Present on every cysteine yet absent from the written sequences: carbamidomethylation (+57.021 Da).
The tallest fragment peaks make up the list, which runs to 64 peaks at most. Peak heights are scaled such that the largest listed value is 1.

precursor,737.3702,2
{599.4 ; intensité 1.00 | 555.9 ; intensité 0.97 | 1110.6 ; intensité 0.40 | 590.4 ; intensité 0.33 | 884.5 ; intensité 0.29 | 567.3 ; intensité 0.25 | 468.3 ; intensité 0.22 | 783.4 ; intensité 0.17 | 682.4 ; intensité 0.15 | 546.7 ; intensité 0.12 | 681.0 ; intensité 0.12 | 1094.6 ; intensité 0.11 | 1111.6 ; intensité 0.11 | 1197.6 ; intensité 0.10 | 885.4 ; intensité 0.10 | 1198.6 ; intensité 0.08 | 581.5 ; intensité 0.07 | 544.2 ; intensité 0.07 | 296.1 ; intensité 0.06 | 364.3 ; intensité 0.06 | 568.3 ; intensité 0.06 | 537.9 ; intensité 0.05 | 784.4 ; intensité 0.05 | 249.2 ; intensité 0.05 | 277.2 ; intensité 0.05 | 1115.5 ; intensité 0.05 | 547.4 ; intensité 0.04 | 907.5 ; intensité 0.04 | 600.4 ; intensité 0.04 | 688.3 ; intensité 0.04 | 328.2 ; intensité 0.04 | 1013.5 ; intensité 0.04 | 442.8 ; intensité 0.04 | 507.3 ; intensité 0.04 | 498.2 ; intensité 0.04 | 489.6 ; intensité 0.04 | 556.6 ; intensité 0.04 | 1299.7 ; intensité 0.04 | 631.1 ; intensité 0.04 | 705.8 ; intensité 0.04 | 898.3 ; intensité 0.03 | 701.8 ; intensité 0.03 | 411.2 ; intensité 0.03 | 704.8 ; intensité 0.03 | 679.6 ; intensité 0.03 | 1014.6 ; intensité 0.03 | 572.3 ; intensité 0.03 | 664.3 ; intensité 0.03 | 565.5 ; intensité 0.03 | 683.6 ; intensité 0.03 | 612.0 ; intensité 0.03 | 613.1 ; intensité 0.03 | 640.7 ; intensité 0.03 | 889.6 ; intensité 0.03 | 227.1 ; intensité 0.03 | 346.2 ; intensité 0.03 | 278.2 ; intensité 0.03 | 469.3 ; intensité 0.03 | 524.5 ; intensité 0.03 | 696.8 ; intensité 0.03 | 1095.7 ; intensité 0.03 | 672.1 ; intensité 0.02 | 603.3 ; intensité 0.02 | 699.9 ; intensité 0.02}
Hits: {"IYSPETTDVGHVR": "99%"}
Chemical formula: C64H100N18O22; Explained intensity: 78%; Measured neutral mass: 1472.726 Da; Order not shown by the fragments: H11-V12
Assignments: [(411.2, "y3"), (468.3, "y4"), (567.3, "y5"), (682.4, "y6"), (783.4, "y7"), (884.5, "y8"), (442.8, "y8++"), (1013.5, "y9"), (507.3, "y9++"), (1110.6, "y10"), (555.9, "y10++"), (1197.6, "y11"), (599.4, "y11++"), (681.0, "y12++"), (277.2, "b2"), (364.3, "b3"), (590.4, "b5"), (907.5, "b8"), (1299.7, "b12"), (346.2, "b3-H2O"), (572.3, "b5-H2O"), (889.6, "b8-H2O"), (249.2, "a2"), (469.3, "y4 iso1"), (568.3, "y5 iso1"), (784.4, "y7 iso1"), (885.4, "y8 iso1"), (1014.6, "y9 iso1"), (1111.6, "y10 iso1"), (1198.6, "y11 iso1")]

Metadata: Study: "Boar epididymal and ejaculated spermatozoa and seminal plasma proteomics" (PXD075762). The sample is from Sus scrofa domesticus. Experimental condition: strain: Pietrain; material: ejaculated spermatozoa; health: mature fertile; fraction: gel band 3; extract: SDS extraction, SDS-PAGE in-gel tryptic digest. The proteins were cleaved with trypsin. Spectra were recorded on LTQ Orbitrap Velos using CID fragmentation. Fragment tolerance: 0.5 m/z.